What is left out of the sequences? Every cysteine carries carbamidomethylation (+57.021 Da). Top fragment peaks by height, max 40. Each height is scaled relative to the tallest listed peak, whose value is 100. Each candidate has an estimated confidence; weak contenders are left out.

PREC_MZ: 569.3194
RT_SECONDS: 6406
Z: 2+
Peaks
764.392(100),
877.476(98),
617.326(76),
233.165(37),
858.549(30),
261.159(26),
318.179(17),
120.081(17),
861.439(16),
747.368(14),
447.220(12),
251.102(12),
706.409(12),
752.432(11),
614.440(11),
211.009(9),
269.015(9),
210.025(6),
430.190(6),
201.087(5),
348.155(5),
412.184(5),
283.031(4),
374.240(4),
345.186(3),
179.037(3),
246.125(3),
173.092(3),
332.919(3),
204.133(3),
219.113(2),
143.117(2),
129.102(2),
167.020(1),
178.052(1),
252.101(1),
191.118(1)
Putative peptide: FLLFGIQDGK - 0.50; alternatively FLLFGLQ[Deamidated]NGK - 0.30; alternatively FLLFGLQN[Deamidated]GK - 0.05; alternatively another sequence or form - 0.15
Observed mass: 1136.624 Da
Identified fragments (top candidate): {"120.081": "imm(F)", "129.102": "y1-H2O", "204.133": "y2", "233.165": "a2", "261.159": "b2", "318.179": "internal-LFG", "374.240": "b3", "430.190": "y4-NH3", "447.220": "y4", "617.326": "y6", "747.368": "y7-NH3", "764.392": "y7", "877.476": "y8"}

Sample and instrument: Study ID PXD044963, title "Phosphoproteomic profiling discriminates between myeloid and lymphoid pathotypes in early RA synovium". The biological material was derived from Homo sapiens. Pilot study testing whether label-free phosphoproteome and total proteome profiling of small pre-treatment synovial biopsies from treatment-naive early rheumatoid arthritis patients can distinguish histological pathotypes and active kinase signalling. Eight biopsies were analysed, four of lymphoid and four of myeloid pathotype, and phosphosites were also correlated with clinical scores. Peptides were generated by digestion with trypsin. Instrument of acquisition: Q Exactive.